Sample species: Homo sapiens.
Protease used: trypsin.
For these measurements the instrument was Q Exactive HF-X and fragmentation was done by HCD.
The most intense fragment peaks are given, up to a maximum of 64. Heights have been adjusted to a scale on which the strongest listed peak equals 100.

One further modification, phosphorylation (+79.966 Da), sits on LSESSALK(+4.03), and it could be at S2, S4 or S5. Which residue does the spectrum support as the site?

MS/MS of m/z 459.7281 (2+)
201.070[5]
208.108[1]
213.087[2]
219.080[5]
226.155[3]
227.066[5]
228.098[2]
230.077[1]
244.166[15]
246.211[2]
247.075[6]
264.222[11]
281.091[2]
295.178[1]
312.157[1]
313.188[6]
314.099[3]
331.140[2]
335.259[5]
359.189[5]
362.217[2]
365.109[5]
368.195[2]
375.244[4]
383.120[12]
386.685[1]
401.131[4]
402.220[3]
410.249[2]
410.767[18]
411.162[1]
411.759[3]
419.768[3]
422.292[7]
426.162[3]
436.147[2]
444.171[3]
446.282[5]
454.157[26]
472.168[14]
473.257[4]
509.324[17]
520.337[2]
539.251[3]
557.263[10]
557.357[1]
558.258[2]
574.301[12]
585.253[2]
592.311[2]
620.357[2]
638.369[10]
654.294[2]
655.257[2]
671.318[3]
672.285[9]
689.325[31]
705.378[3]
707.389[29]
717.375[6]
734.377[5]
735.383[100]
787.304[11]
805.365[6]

Looking at b2 at 281.091, y5 at 509.324 and y6 at 638.369, the match is with S2, not with S4. Ion(s) y4 at 422.292, y5 at 509.324 and y6 at 638.369: match for S2, no match for S5. Modification site S2, peptide LS(+79.97)ESSALK(+4.03).

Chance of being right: 99%
Peaks accounted for:
y7-H3PO4	707.389
y5	509.324
y2	264.222
b6-H3PO4	557.263
y6	638.369
y4	422.292
y7	805.365
y3	335.259
y6-H2O	620.357
y2-H2O	246.211
b2	281.091
b3-H3PO4	312.157